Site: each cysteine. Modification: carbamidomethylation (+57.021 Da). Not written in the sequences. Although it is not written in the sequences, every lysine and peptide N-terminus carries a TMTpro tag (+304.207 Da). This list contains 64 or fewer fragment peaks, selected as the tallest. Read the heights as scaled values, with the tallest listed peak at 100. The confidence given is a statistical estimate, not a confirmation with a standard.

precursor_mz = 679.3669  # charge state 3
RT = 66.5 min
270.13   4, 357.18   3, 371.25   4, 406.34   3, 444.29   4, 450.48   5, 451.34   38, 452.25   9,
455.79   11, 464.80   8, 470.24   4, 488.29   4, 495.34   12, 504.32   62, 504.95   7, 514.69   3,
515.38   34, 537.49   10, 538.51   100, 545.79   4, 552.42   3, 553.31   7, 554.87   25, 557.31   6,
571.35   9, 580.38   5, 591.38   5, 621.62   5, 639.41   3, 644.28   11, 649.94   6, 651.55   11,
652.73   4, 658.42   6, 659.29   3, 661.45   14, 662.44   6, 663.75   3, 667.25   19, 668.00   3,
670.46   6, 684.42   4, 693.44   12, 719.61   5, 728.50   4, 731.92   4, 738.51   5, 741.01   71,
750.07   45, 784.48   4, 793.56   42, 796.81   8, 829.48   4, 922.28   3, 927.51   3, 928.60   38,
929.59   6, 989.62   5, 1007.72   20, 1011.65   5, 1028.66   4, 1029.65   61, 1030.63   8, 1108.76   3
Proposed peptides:
1. EMYTVTPGDSLSK - firm, 99%
PTMs: only the fixed ones
Formula: C77[13C]14H148N16[15N]4O29S
Monoisotopic mass: 2035.0793 Da
Matched intensity: 77%
Bond coverage: 9 of 12
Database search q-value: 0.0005
Order not shown by the fragments: E1-Y3, G8-D9
Ion assignments: y2 = 538.51; b11-18(2+) = 741.01; y7(2+) = 504.32; b6 = 1029.65; b11(2+) = 750.07; b12(2+) = 793.56; b5 = 928.60; y1 = 451.34; b6(2+) = 515.38; y8(2+) or b7-18(2+) = 554.87; y7 = 1007.72; b10(2+) = 693.44; y7-18(2+) = 495.34; y6(2+) = 455.79; y3 = 651.55; a2 = 537.49; y1 iso1 = 452.25; b6 iso1 = 1030.63; b5 iso1 = 929.59; b9(2+) = 649.94; b6-18 = 1011.65; y7-18 = 989.62; y4 = 738.51; b4 = 829.48; y3 iso1 = 652.73; b3 = 728.50; y8 = 1108.76; a1 = 406.34

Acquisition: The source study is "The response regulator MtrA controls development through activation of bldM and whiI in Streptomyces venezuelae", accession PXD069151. Derived from Streptomyces venezuelae. Sample conditions: strain: NRRL B-65442; material: mycelium from agar colonies; time: 5 days; mixed channels: wild type and mtrA deletion, each on MYM agar and R2YE agar; genome: NZ_CP018074.1. Peptides were generated by digestion with trypsin. The spectra come from Orbitrap Eclipse, and fragmentation was by CID. Low-resolution MS/MS; allow 0.5 m/z on fragment masses.